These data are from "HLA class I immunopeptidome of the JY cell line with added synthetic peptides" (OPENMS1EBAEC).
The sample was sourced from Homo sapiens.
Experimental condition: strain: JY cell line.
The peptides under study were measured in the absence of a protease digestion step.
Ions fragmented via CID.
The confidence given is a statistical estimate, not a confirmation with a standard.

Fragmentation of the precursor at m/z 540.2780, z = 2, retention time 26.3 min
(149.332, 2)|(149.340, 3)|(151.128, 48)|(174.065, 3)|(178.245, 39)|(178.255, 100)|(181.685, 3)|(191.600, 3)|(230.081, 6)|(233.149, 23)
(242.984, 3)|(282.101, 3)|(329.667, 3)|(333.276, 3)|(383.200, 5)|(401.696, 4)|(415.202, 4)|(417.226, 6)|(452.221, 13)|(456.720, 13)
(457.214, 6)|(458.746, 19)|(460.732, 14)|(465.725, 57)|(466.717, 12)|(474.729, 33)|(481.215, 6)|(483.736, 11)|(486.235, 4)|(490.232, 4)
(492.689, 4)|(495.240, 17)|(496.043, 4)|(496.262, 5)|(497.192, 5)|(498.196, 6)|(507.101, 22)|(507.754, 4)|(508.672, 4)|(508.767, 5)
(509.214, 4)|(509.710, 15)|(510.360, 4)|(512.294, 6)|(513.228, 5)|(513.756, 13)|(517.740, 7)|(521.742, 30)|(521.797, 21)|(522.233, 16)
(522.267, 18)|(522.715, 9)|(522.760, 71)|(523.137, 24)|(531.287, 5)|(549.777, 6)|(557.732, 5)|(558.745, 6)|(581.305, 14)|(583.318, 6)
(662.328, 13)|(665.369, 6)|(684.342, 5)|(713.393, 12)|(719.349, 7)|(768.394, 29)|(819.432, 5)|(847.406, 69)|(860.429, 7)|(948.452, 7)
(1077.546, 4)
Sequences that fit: {"YPRSGTGQTI": "99%"}
Modifications: none | Formula: C46H74N14O16 | Calculated mass: 1078.5407 Da | Error: +0.7 ppm | Precursor neutral mass: 1078.541 Da
Fragment ions: 233.149 y2 | 819.432 y8 | 458.746 y9++ | 417.226 b3 | 662.328 b6 | 719.349 b7 | 847.406 b8 | 948.452 b9 | 474.729 b9++ | 415.202 b8-H2O++ | 465.725 b9-H2O++